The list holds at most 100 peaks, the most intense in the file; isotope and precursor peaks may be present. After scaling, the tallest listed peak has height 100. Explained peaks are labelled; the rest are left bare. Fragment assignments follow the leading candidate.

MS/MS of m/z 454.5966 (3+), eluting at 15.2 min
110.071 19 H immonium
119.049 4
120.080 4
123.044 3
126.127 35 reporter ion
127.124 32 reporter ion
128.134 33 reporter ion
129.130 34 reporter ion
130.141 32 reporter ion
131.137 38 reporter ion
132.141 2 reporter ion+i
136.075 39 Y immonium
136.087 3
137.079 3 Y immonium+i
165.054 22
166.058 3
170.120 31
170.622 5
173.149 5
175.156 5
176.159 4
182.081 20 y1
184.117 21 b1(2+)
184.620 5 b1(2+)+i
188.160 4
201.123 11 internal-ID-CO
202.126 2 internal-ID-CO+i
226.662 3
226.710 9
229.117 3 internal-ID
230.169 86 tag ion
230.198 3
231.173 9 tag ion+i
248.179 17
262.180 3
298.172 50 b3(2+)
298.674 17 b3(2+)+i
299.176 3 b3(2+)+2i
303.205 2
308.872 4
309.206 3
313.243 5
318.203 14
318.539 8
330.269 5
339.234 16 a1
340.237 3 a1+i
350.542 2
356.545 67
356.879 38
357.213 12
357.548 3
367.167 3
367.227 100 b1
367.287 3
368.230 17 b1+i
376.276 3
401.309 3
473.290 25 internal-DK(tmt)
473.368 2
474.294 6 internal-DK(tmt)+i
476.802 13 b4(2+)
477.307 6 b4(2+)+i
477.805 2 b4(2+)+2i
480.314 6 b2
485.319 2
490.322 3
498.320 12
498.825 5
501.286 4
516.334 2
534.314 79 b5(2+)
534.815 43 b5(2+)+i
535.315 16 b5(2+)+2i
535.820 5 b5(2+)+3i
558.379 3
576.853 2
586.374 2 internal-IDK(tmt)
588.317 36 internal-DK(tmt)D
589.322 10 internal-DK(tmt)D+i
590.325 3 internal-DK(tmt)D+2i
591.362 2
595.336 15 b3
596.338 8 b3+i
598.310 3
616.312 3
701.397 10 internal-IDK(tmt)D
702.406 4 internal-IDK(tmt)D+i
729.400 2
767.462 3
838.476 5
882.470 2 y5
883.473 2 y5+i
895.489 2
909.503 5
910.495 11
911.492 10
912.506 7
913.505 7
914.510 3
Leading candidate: (tmt)-HIDK(tmt)DLY (confident, 99%)
Modified residues: a TMT 6/10/11-plex tag on the N-terminus and a TMT 6/10/11-plex tag on K4
Calculated mass: 1360.7756 Da
Explained intensity: 70%
Measured neutral mass: 1360.768 Da
Specificity: one end was not made by the enzyme
Order not fixed by the main ion series: none

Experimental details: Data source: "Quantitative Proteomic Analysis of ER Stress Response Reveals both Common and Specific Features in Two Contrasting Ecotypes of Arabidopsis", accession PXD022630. Organism of origin: Arabidopsis thaliana. Sample conditions: material: whole seedlings. Proteins were proteolysed with trypsin. Acquired on Q Exactive with HCD.